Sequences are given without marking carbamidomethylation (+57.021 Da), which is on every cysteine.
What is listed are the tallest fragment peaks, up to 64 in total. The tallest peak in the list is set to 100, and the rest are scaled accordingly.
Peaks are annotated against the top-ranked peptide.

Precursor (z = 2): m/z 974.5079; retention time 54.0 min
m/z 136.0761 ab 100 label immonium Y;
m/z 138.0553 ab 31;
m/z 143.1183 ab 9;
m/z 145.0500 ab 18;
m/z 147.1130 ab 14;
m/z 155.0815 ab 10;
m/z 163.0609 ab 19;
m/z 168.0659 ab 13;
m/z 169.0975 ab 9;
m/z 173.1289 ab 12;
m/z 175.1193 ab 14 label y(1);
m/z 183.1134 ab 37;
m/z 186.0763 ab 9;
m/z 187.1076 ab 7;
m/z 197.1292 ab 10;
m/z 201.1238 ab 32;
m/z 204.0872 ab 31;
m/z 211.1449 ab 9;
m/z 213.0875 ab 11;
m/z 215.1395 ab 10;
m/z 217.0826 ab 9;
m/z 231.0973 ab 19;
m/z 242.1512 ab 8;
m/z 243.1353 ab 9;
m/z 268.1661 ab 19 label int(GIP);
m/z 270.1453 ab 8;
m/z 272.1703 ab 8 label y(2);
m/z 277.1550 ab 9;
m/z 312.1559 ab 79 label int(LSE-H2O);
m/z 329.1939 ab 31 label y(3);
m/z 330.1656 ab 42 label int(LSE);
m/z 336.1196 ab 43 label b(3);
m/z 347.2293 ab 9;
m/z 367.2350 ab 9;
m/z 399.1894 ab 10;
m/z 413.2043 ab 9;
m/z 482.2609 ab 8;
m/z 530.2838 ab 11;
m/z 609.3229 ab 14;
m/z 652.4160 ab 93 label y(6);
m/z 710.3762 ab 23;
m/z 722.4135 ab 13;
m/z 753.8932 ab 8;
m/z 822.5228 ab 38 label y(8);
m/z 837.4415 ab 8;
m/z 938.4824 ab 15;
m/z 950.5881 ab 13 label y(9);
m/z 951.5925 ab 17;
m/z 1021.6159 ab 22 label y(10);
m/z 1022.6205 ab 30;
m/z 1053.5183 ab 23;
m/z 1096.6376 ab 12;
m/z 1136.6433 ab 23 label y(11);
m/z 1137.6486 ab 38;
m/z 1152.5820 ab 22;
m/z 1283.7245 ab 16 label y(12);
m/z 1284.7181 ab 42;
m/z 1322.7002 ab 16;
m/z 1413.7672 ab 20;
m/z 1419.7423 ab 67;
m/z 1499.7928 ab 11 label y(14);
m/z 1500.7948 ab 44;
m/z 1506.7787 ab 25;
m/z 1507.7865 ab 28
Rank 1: GDYLSEFDAQGIPLLGPR
Estimated confidence: very strong
PTMs: none
Elemental formula: C88H134N22O28
Theoretical neutral mass: 1946.9738 Da
Precursor error: +14.1 ppm
Bond coverage: 11 of 17
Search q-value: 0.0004
Measured neutral mass: 1947.001 Da
Residues whose order the peaks leave open: G1-Y3, S5-E6, G11-I12, P13-L15

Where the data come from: Proteins were cut into peptides with trypsin. Acquisition instrument: Q Exactive HF.